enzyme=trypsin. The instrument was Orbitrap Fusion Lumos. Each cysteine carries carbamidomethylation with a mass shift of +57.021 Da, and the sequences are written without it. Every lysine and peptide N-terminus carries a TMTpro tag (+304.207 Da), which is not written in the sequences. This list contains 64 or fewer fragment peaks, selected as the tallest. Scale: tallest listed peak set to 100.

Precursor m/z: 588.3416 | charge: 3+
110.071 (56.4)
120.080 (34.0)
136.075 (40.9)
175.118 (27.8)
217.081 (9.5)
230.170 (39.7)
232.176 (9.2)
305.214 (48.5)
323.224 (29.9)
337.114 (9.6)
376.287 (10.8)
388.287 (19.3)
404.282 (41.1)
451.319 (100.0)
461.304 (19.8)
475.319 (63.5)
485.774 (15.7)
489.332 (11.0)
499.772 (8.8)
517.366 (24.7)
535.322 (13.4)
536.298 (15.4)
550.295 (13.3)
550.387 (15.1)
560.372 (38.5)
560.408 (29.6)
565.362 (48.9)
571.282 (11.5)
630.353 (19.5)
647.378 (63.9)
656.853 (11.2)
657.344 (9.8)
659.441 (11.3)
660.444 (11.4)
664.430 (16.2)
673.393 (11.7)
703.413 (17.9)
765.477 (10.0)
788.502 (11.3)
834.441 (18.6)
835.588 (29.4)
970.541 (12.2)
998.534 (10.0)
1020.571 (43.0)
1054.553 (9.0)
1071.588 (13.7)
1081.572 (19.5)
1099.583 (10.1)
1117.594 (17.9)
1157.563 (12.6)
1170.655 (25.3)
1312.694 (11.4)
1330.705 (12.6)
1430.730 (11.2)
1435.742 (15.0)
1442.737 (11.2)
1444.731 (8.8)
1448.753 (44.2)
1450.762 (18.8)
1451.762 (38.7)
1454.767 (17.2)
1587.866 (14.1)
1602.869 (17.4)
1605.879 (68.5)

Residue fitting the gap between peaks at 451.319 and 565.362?
The residue matching the gap of 114.043 is asparagine (N), residue mass 114.043.

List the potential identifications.
1. RADFGFTVNK (confidence 99%)

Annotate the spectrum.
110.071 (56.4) unassigned
120.080 (34.0) imm. F
136.075 (40.9) unassigned
175.118 (27.8) unassigned
217.081 (9.5) unassigned
230.170 (39.7) unassigned
232.176 (9.2) unassigned
305.214 (48.5) cleaved tag
323.224 (29.9) unassigned
337.114 (9.6) unassigned
376.287 (10.8) unassigned
388.287 (19.3) unassigned
404.282 (41.1) unassigned
451.319 (100.0) y1
461.304 (19.8) unassigned
475.319 (63.5) unassigned
485.774 (15.7) unassigned
489.332 (11.0) unassigned
499.772 (8.8) b6++
517.366 (24.7) unassigned
535.322 (13.4) unassigned
536.298 (15.4) unassigned
550.295 (13.3) b7++
550.387 (15.1) unassigned
560.372 (38.5) unassigned
560.408 (29.6) unassigned
565.362 (48.9) y2
571.282 (11.5) unassigned
630.353 (19.5) b3-NH3
647.378 (63.9) b3
656.853 (11.2) b9++
657.344 (9.8) unassigned
659.441 (11.3) unassigned
660.444 (11.4) unassigned
664.430 (16.2) y3
673.393 (11.7) unassigned
703.413 (17.9) unassigned
765.477 (10.0) y4
788.502 (11.3) unassigned
834.441 (18.6) b5-NH3
835.588 (29.4) unassigned
970.541 (12.2) a6
998.534 (10.0) b6
1020.571 (43.0) unassigned
1054.553 (9.0) unassigned
1071.588 (13.7) a7
1081.572 (19.5) b7-H2O
1099.583 (10.1) b7
1117.594 (17.9) unassigned
1157.563 (12.6) unassigned
1170.655 (25.3) unassigned
1312.694 (11.4) b9
1330.705 (12.6) unassigned
1430.730 (11.2) unassigned
1435.742 (15.0) unassigned
1442.737 (11.2) unassigned
1444.731 (8.8) unassigned
1448.753 (44.2) unassigned
1450.762 (18.8) unassigned
1451.762 (38.7) unassigned
1454.767 (17.2) unassigned
1587.866 (14.1) unassigned
1602.869 (17.4) unassigned
1605.879 (68.5) unassigned